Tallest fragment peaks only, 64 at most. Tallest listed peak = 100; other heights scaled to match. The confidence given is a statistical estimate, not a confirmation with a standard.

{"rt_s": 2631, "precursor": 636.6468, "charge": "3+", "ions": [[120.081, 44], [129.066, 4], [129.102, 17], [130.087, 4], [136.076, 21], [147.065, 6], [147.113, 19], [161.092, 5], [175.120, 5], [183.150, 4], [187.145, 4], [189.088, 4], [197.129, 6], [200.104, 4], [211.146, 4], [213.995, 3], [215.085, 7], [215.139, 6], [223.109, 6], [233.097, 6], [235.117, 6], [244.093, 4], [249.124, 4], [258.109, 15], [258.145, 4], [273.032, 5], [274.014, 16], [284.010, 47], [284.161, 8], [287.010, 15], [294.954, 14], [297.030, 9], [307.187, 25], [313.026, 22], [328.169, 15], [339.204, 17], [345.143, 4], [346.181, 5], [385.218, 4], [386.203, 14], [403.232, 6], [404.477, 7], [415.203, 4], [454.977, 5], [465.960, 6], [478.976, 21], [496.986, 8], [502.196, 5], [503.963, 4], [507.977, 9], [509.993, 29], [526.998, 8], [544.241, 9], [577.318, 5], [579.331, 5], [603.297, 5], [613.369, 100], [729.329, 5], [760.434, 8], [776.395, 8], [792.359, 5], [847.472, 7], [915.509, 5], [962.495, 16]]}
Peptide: MTLSQEGAQDSFPLQQK
Match confidence: 99%
Mods: none
Calculated mass: 1906.9095 Da
Explained intensity: 54%
Cleavages seen: 8 of 16
Source protein: Cell division control protein 6 homolog (CDC6, Q99741)
Taxon: Homo sapiens
Order not shown by the fragments: M1-T2, S4-Q9, P13-L14
Interpreted peaks: 120.081 is imm. F, 129.066 is GA internal, 129.102 is y1-H2O, 130.087 is y1-NH3, 147.113 is y1, 183.150 is PL-CO internal, 187.145 is TL-CO internal, 197.129 is TL-H2O internal, 200.104 is AQ internal, 211.146 is PL internal, 215.085 is b2-H2O, 215.139 is TL internal, 233.097 is b2, 244.093 is QD internal, 258.109 is QE internal, 258.145 is y2-NH3, 307.187 is y5++, 328.169 is b3-H2O, 339.204 is PLQ internal, 345.143 is SQE internal, 346.181 is b3, 385.218 is y3-H2O, 386.203 is y3-NH3, 403.232 is y3, 415.203 is b4-H2O, 544.241 is b5-NH3, 613.369 is y5, 729.329 is b7-H2O, 760.434 is y6, 847.472 is y7, 962.495 is y8

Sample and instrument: Sampled organism(s): Homo sapiens. For digestion, trypsin was used. The fragments were produced by HCD.